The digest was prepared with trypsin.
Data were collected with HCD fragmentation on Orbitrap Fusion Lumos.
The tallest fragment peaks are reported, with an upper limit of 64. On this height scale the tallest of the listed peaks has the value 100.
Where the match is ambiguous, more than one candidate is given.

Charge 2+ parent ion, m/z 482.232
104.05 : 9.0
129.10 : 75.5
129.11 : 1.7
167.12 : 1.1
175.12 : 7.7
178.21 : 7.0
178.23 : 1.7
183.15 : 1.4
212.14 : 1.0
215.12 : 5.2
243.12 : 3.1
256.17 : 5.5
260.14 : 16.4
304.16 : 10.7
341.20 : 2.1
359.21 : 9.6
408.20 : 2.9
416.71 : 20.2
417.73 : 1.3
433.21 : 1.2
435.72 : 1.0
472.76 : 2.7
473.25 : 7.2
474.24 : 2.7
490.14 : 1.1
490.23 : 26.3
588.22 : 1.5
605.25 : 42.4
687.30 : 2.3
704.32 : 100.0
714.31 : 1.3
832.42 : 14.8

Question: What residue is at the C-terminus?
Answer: It is arginine (R).

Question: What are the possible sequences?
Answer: MKVDGEER
Estimated probability: 99%

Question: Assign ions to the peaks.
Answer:
104.05  Imm-M
129.11  Imm-R
175.12  y1
243.12  b2-NH3
260.14  b2
304.16  y2
341.20  b3-H2O
359.21  b3
408.20  y7-NH3++
416.71  y7++
433.21  y3
474.24  b4
490.23  y4
588.22  y5-NH3
605.25  y5
687.30  y6-NH3
704.32  y6
832.42  y7

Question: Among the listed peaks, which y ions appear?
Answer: y1, y2, y3, y4, y5, y6 and y7.

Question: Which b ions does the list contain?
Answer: b2, b3 and b4.

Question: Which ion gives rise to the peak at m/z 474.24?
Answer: For m/z 474.24, the assignment is b4: the first 4 residues (MKVD), charge 1+.